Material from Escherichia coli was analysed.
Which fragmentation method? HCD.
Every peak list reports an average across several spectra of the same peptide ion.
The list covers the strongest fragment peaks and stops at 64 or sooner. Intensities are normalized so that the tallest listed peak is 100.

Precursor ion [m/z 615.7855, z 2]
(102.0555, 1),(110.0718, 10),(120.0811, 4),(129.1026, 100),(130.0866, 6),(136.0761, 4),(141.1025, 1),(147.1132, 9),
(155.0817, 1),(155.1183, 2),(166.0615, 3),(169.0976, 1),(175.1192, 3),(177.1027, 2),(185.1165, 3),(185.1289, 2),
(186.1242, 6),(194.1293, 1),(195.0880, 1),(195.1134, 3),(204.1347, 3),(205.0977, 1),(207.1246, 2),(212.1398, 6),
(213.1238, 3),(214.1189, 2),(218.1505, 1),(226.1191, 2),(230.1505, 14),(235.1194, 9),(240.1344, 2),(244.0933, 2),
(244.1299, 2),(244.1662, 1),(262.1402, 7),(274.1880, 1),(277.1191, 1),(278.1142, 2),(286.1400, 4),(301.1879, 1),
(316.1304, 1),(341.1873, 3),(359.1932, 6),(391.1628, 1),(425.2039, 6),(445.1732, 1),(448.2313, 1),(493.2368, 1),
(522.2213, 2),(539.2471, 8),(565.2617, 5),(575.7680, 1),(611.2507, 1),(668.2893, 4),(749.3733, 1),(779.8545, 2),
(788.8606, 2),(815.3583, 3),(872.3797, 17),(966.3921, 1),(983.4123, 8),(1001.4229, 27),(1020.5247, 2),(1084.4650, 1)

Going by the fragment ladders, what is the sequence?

The precursor at m/z 615.7855 with charge 2+ has a neutral mass of 1229.556 Da.

Reading the y ions from the C-terminus, with water plus a proton (19.018) as the start:
y1 147.1132: +128.0954 = K
y2 262.1402: +115.0270 = D
y3 425.2039: +163.0637 = Y
y4 539.2471: +114.0432 = N
y5 668.2893: +129.0422 = E
y6 815.3583: +147.0690 = F
y7 872.3797: +57.0214 = G
y8 1001.4229: +129.0432 = E
MH+ exceeds the last y ion by 229.14, corresponding to a gap that could be K + T

Starting from a proton (1.007), the b series reads from the N-terminus:
b2 230.1505: +229.1432 = a gap that could be K + T
b3 359.1932: +129.0427 = E
b ion 1084.4650: +725.2718 = an unread stretch
The whole peptide (MH+ - H2O) lies 128.09 above the last b ion, matching K

Reading, N- to C-terminus: [229.1432 Da]EGFENYDK (unresolved stretches are given as masses).

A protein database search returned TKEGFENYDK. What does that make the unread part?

Gap 229.1432 -> TK (229.143)
Calculated mass 1229.556 Da; observed 1229.556 Da.

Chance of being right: 99%
Fragment matches: 102.06 E immonium | 120.08 F immonium | 129.10 y1-H2O | 130.09 y1-NH3 | 136.08 Y immonium | 147.11 y1 | 177.10 internal GF-CO | 205.10 internal GF | 212.14 b2-H2O | 213.12 b2-NH3 | 230.15 b2 | 244.09 internal EN | 244.13 y2-H2O | 262.14 y2 | 277.12 internal FE | 278.11 internal NY | 359.19 b3 | 391.16 internal FEN | 425.20 y3 | 522.22 y4-NH3 | 539.25 y4 | 565.26 y9++ | 668.29 y5 | 815.36 y6 | 872.38 y7 | 983.41 y8-H2O | 1001.42 y8 | 1084.47 b9